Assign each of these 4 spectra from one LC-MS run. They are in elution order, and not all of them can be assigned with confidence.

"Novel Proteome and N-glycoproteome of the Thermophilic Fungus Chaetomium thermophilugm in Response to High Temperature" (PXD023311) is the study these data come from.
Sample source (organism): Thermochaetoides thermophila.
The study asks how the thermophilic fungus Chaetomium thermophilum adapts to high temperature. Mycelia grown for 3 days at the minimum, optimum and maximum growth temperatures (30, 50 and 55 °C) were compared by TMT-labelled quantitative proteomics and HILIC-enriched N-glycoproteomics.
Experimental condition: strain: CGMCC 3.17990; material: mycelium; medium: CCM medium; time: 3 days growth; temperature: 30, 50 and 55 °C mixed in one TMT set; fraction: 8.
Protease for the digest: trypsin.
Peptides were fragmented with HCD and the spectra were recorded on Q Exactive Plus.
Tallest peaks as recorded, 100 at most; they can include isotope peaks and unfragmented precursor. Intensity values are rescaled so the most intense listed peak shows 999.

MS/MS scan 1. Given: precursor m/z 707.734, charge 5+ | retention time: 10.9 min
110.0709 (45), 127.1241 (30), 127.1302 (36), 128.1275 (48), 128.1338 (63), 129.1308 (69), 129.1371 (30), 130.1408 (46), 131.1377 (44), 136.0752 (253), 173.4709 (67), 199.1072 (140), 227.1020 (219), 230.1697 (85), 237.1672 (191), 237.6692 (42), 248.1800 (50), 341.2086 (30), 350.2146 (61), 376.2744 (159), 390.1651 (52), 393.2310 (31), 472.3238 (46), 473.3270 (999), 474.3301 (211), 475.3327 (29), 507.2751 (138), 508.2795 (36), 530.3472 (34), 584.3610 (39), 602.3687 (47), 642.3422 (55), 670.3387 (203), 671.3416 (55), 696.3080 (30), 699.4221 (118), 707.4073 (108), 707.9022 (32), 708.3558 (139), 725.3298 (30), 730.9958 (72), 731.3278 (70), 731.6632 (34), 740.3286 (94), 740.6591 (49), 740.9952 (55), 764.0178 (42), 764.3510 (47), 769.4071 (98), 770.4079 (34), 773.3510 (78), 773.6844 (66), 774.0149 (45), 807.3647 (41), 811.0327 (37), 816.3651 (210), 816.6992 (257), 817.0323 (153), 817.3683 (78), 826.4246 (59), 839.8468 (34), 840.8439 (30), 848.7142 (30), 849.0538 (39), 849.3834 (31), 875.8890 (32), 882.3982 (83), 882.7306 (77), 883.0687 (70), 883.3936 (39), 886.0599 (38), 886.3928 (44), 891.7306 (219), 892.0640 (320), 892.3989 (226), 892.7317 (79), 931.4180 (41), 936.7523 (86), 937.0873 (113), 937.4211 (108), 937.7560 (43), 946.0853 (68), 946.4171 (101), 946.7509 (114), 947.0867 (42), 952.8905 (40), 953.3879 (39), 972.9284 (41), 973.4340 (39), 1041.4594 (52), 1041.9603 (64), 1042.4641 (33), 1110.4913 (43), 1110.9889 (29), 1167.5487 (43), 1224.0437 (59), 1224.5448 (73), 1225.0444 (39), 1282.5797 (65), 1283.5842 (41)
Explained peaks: [(376.2744, "y1"), (473.3270, "y2"), (237.1672, "y2++"), (602.3687, "y3"), (699.4221, "y4"), (350.2146, "y4++"), (393.2310, "b1"), (507.2751, "b2"), (670.3387, "b3"), (769.4071, "b4"), (826.4246, "b5"), (1167.5487, "b8"), (1282.5797, "b9"), (807.3647, "b12++"), (875.8890, "b13++"), (972.9284, "b14++"), (1041.4594, "b15++"), (740.3286, "b16+++"), (773.3510, "b17+++"), (1224.0437, "b18++"), (816.3651, "b18+++"), (848.7142, "b19+++"), (891.7306, "b20+++"), (946.0853, "b21+++"), (584.3610, "y3-H2O"), (341.2086, "y4-H2O++"), (642.3422, "a3"), (199.1072, "int. PE-CO"), (227.1020, "int. PE"), (390.1651, "int. PEY"), (110.0709, "imm(H)"), (136.0752, "imm(Y)"), (230.1697, "intact tag"), (127.1241, "reporter"), (127.1302, "reporter"), (128.1275, "reporter"), (128.1338, "reporter"), (129.1308, "reporter"), (129.1371, "reporter"), (130.1408, "reporter"), (131.1377, "reporter"), (237.6692, "y2++ isotope"), (474.3301, "y2 isotope"), (475.3327, "y2 2nd isotope"), (508.2795, "b2 isotope"), (671.3416, "b3 isotope"), (740.6591, "b16+++ isotope"), (740.9952, "b16+++ 2nd isotope"), (770.4079, "b4 isotope"), (773.6844, "b17+++ isotope"), (774.0149, "b17+++ 2nd isotope"), (816.6992, "b18+++ isotope"), (817.0323, "b18+++ 2nd isotope"), (817.3683, "b18+++ 3rd isotope"), (849.0538, "b19+++ isotope"), (849.3834, "b19+++ 2nd isotope"), (892.0640, "b20+++ isotope"), (892.3989, "b20+++ 2nd isotope"), (892.7317, "b20+++ 3rd isotope"), (946.4171, "b21+++ isotope"), (946.7509, "b21+++ 2nd isotope"), (947.0867, "b21+++ 3rd isotope"), (973.4340, "b14++ isotope"), (1041.9603, "b15++ isotope"), (1042.4641, "b15++ 2nd isotope"), (1224.5448, "b18++ isotope"), (1225.0444, "b18++ 2nd isotope"), (1283.5842, "b9 isotope")]
Top candidate: [TMT6plex]-YNYVGPEDDGHHHH[Carbamidomethyl]HHVEPEYPEPK[TMT6plex]
Match confidence: very weak, 30%
Close rivals: [TMT6plex]-YNYVGPEDDGHHH[Carbamidomethyl]HHHVEPEYPEPK[TMT6plex] - very weak, 20%; [TMT6plex]-YNYVGPEDDGHH[Carbamidomethyl]HHHHVEPEYPEPK[TMT6plex] - very weak, 15%; [TMT6plex]-YNYVGPEDDGHHHHH[Carbamidomethyl]HVEPEYPEPK[TMT6plex] - very weak, 5%
The site of the modification is ambiguous.

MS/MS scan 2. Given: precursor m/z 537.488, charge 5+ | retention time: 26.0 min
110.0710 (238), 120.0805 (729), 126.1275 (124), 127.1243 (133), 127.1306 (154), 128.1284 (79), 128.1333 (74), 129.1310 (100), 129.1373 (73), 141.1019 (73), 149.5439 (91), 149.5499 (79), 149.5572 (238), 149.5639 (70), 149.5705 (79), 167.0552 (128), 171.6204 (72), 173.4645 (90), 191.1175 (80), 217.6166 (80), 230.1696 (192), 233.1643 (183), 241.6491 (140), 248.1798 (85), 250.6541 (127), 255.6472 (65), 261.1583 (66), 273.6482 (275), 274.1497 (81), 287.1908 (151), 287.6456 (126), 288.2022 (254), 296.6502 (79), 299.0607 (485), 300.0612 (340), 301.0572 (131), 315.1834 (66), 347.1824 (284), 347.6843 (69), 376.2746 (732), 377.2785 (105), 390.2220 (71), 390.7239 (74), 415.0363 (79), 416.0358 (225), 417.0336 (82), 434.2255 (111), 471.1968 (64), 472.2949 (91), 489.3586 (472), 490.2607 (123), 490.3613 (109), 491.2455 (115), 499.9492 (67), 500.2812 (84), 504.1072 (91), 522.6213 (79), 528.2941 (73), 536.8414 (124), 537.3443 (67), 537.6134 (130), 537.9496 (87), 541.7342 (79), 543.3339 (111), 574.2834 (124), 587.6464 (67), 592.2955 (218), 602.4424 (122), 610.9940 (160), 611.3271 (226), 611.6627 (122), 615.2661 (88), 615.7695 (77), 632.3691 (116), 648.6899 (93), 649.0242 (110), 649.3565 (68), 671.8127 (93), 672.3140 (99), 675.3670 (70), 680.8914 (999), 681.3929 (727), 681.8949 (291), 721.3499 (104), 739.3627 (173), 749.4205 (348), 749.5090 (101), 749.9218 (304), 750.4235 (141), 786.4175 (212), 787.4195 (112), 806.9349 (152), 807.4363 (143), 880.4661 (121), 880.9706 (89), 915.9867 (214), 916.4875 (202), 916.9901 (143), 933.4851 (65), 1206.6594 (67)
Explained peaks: [(376.2746, "y1"), (489.3586, "y2"), (602.4424, "y3"), (749.5090, "y4"), (632.3691, "y8++"), (680.8914, "y9++"), (749.4205, "y10++"), (499.9492, "y10+++"), (806.9349, "y11++"), (880.4661, "y12++"), (915.9867, "y13++"), (610.9940, "y13+++"), (648.6899, "y14+++"), (287.1908, "b1"), (434.2255, "b2"), (491.2455, "b3"), (592.2955, "b4"), (739.3627, "b5"), (528.2941, "b4-CH4SO"), (574.2834, "b4-H2O"), (675.3670, "b5-CH4SO"), (721.3499, "b5-H2O"), (233.1643, "int. FI-CO"), (261.1583, "int. FI"), (471.1968, "int. AFDH"), (110.0710, "imm(H)"), (120.0805, "imm(F)"), (230.1696, "intact tag"), (126.1275, "reporter"), (127.1243, "reporter"), (127.1306, "reporter"), (128.1284, "reporter"), (128.1333, "reporter"), (129.1310, "reporter"), (129.1373, "reporter"), (377.2785, "y1 isotope"), (490.3613, "y2 isotope"), (500.2812, "y10+++ isotope"), (611.3271, "y13+++ isotope"), (611.6627, "y13+++ 2nd isotope"), (649.0242, "y14+++ isotope"), (649.3565, "y14+++ 2nd isotope"), (681.3929, "y9++ isotope"), (681.8949, "y9++ 2nd isotope"), (749.9218, "y10++ isotope"), (750.4235, "y10++ 2nd isotope"), (807.4363, "y11++ isotope"), (880.9706, "y12++ isotope"), (916.4875, "y13++ isotope"), (916.9901, "y13++ 2nd isotope")]
Top candidate: [TMT6plex]-GM[Oxidation]GTFIAFDHPNRDEFLIK[TMT6plex] as its M+1 isotope
Match confidence: very strong, 99%
PTMs: a TMT 6/10/11-plex tag on the N-terminus, oxidation on M2 and a TMT 6/10/11-plex tag on K19
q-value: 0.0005
Protein: 4-aminobutyrate aminotransferase (CTHT_0025770, G0S677)
Species: Chaetomium thermophilum
Order taken from the database: N12-E15

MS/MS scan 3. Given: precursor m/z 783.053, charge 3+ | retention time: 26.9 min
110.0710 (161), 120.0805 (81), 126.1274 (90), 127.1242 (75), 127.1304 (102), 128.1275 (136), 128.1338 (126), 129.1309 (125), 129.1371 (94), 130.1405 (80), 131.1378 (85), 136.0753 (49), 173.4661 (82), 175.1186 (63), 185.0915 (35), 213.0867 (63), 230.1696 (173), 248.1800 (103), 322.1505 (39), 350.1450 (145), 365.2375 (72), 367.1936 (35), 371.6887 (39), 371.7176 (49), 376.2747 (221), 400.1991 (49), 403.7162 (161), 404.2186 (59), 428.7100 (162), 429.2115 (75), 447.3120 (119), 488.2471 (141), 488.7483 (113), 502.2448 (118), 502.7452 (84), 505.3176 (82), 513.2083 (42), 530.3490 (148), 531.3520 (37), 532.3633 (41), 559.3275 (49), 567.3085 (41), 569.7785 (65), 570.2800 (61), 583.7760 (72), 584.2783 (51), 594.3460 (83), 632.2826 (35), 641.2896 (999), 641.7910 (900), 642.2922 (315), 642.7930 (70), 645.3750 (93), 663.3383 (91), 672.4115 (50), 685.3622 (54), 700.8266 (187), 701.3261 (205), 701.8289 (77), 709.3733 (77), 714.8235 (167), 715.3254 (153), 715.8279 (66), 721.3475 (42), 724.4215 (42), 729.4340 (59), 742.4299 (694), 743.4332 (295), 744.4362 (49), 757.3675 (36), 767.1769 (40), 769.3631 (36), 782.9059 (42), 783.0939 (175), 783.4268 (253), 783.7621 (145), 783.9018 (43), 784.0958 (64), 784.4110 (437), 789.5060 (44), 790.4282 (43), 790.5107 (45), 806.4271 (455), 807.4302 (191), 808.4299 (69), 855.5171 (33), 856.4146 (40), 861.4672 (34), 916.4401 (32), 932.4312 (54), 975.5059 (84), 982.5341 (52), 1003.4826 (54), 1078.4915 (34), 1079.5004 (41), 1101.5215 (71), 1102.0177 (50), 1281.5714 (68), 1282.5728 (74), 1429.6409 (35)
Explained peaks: [(376.2747, "y1"), (447.3120, "y2"), (594.3460, "y3"), (709.3733, "y4"), (806.4271, "y5"), (403.7162, "y5++"), (371.6887, "b4++"), (400.1991, "b5++"), (856.4146, "b6"), (428.7100, "b6++"), (1003.4826, "b7"), (502.2448, "b7++"), (583.7760, "b8++"), (1281.5714, "b9"), (641.2896, "b9++"), (714.8235, "b10++"), (530.3490, "y3-CH4SO"), (645.3750, "y4-CH4SO"), (742.4299, "y5-CH4SO"), (371.7176, "y5-CH4SO++"), (855.5171, "y6-CH4SO"), (632.2826, "b9-H2O++"), (185.0915, "int. PD-CO"), (213.0867, "int. PD"), (110.0710, "imm(H)"), (120.0805, "imm(F)"), (136.0753, "imm(Y)"), (230.1696, "intact tag"), (126.1274, "reporter"), (127.1242, "reporter"), (127.1304, "reporter"), (128.1275, "reporter"), (128.1338, "reporter"), (129.1309, "reporter"), (129.1371, "reporter"), (130.1405, "reporter"), (131.1378, "reporter"), (404.2186, "y5++ isotope"), (429.2115, "b6++ isotope"), (502.7452, "b7++ isotope"), (531.3520, "y3-CH4SO isotope"), (584.2783, "b8++ isotope"), (641.7910, "b9++ isotope"), (642.2922, "b9++ 2nd isotope"), (642.7930, "b9++ 3rd isotope"), (715.3254, "b10++ isotope"), (715.8279, "b10++ 2nd isotope"), (743.4332, "y5-CH4SO isotope"), (744.4362, "y5-CH4SO 2nd isotope"), (807.4302, "y5 isotope"), (808.4299, "y5 2nd isotope"), (1282.5728, "b9 isotope")]
Top candidate: [TMT6plex]-Q[Ammonia-loss]THYGGFYDFIPDM[Oxidation]AK[TMT6plex]
Match confidence: moderate, 70%

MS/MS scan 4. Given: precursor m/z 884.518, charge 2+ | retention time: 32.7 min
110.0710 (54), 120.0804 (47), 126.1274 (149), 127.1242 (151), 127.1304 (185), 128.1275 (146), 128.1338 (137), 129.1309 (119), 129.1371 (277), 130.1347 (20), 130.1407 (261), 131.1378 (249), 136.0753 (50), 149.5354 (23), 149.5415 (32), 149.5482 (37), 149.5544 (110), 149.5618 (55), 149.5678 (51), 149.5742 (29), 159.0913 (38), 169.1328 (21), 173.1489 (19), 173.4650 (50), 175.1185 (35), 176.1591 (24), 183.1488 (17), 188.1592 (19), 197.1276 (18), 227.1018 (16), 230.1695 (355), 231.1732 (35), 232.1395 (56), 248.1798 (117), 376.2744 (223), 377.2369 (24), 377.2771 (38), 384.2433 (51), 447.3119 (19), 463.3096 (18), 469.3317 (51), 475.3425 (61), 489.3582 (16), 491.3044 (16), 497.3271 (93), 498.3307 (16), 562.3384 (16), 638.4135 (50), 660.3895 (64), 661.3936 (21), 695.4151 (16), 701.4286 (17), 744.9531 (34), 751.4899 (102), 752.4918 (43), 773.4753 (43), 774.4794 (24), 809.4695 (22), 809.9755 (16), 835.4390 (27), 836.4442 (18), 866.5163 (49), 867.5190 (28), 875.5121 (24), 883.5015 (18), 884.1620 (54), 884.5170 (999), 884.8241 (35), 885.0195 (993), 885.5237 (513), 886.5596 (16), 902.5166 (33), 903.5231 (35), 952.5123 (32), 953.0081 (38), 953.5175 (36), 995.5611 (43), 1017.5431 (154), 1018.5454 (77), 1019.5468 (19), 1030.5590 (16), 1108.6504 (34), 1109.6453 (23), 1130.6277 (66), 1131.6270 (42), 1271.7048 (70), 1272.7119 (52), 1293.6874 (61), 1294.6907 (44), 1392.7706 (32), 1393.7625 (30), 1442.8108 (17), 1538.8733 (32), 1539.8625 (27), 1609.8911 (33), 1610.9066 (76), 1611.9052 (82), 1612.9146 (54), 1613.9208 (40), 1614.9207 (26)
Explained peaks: [(376.2744, "y1"), (475.3425, "y2"), (751.4899, "y4"), (866.5163, "y5"), (995.5611, "y6"), (1108.6504, "y7"), (1271.7048, "y8"), (384.2433, "b2"), (497.3271, "b3"), (660.3895, "b4"), (773.4753, "b5"), (902.5166, "b6"), (1017.5431, "b7"), (1130.6277, "b8"), (1293.6874, "b9"), (1392.7706, "b10"), (469.3317, "a3"), (875.5121, "prec-H2O++"), (884.5170, "prec++"), (136.0753, "imm(Y)"), (230.1695, "intact tag"), (126.1274, "reporter"), (127.1242, "reporter"), (127.1304, "reporter"), (128.1275, "reporter"), (128.1338, "reporter"), (129.1309, "reporter"), (129.1371, "reporter"), (130.1347, "reporter"), (130.1407, "reporter"), (131.1378, "reporter"), (231.1732, "intact tag isotope"), (377.2771, "y1 isotope"), (498.3307, "b3 isotope"), (661.3936, "b4 isotope"), (752.4918, "y4 isotope"), (774.4794, "b5 isotope"), (867.5190, "y5 isotope"), (885.0195, "prec++ isotope"), (885.5237, "prec++ 2nd isotope"), (903.5231, "b6 isotope"), (1018.5454, "b7 isotope"), (1019.5468, "b7 2nd isotope"), (1109.6453, "y7 isotope"), (1131.6270, "b8 isotope"), (1272.7119, "y8 isotope"), (1294.6907, "b9 isotope"), (1393.7625, "b10 isotope")]
Top candidate: [TMT6plex]-PGIYLEDLYVK[TMT6plex]
Match confidence: very strong, 99%
PTMs: a TMT 6/10/11-plex tag on the N-terminus and a TMT 6/10/11-plex tag on K11
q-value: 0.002
Protein: N-acetyltransferase-like protein (CTHT_0064840, G0SG30)
Species: Chaetomium thermophilum
Order taken from the database: P1-G2